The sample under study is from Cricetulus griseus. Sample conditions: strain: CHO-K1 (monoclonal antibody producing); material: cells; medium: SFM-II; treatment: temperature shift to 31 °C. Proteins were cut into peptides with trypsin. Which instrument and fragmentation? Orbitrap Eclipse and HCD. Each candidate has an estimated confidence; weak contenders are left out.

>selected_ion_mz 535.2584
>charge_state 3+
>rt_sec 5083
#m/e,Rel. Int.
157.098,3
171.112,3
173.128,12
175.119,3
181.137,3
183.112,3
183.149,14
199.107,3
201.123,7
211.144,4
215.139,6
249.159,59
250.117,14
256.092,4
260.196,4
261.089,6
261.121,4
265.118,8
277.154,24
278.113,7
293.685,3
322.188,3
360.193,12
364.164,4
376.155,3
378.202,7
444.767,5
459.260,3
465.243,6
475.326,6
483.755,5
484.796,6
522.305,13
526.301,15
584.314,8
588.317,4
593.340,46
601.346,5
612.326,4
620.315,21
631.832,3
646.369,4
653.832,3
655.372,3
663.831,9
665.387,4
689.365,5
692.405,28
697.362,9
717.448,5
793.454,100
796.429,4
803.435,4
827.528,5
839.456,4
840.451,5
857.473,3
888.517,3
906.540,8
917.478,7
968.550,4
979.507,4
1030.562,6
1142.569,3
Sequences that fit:
1. NYSPYDM[+15.9949]LESIKK, 90%
Theoretical neutral mass: 1602.7600 Da; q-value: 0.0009; From protein: Annexin (Anxa2, A0A8C2QG32); Location: 234-246; Species: Cricetulus griseus; Precursor neutral mass: 1602.753 Da; Order not shown by the fragments: N1-Y2, D6-M7, L8-E9, S10-K13
Matched peaks:
- 620.32: y10(2+)
- 250.12: a2
- 663.83: y11(2+)
- 278.11: b2
- 475.33: y4
- 261.09: b2-17
- 717.45: y6
- 979.51: y8
- 588.32: y10-64(2+)
- 1142.57: y9
- 631.83: y11-64(2+)